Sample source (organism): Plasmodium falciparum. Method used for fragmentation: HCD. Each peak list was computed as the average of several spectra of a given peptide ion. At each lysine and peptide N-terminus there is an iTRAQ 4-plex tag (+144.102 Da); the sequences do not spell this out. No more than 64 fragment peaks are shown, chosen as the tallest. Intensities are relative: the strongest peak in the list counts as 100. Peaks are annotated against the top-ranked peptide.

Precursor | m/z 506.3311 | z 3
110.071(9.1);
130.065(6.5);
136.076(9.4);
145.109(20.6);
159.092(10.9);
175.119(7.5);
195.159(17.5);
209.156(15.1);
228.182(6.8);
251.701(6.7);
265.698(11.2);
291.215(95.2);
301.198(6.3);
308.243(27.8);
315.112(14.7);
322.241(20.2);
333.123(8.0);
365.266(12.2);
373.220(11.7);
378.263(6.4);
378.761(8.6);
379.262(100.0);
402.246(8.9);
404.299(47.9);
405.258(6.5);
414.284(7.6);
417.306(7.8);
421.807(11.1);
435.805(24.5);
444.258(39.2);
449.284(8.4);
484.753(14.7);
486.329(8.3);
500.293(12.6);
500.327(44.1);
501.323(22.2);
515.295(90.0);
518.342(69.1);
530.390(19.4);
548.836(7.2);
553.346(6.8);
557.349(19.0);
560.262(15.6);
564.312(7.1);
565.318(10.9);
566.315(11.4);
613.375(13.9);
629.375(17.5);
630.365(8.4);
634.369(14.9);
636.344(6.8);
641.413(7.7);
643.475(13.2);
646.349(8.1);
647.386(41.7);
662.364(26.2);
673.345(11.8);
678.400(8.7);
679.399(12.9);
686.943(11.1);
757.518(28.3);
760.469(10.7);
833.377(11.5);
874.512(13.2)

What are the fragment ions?
tag ion 145.109; b1++ 209.156; b2++ 265.698; y1 291.215; b3++ 322.241; b4++ 379.262; y2 404.299; b1 417.306; b5++ 435.805; b6++ 500.327; y3 518.342; b2 530.390; b7-NH3++ 548.836; b7++ 557.349; y4-H2O 629.375; b3 643.475; y4 647.386; b4 757.518; y5 760.469; y6 874.512

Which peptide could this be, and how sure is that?
KLINLENIK
Estimated probability: 99%

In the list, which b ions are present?
b1, b2, b3, b4, b5, b6 and b7.